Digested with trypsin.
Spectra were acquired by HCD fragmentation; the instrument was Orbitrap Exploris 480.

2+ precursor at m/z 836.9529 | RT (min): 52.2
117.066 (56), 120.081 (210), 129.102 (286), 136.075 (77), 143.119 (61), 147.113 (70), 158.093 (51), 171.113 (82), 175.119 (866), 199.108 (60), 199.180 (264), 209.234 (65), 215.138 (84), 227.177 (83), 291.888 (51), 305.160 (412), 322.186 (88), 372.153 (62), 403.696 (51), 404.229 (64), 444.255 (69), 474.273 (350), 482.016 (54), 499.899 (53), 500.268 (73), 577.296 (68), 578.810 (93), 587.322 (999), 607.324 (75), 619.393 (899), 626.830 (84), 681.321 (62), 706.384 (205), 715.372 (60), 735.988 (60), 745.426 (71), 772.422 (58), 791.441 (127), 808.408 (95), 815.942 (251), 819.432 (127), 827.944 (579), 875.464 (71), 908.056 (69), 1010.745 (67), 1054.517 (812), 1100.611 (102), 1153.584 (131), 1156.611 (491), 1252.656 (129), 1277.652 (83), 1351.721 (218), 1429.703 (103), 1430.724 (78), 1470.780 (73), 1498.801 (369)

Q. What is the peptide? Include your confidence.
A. ILGSEPERGDVVVFR
Confidence: 99%
Other possibilities: none

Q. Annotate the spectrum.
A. 175.119 y1; 322.186 y2; 619.393 y5; 791.441 y7; 474.273 y8^2; 587.322 y10^2; 227.177 b2; 500.268 b5; 1054.517 b10; 1153.584 b11; 577.296 b11^2; 1252.656 b12; 626.830 b12^2; 1351.721 b13; 1498.801 b14; 158.093 y1-NH3; 305.160 y2-NH3; 404.229 y3-NH3; 1156.611 y10-NH3; 578.810 y10-NH3^2; 1429.703 y13-NH3; 199.180 a2; 827.944 p-H2O^2; 143.119 internal-LG-CO; 171.113 internal-LG; 120.081 imm F

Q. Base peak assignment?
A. The peak at m/z 587.322 is y10^2: the last 10 residues (PERGDVVVFR), charge 2+.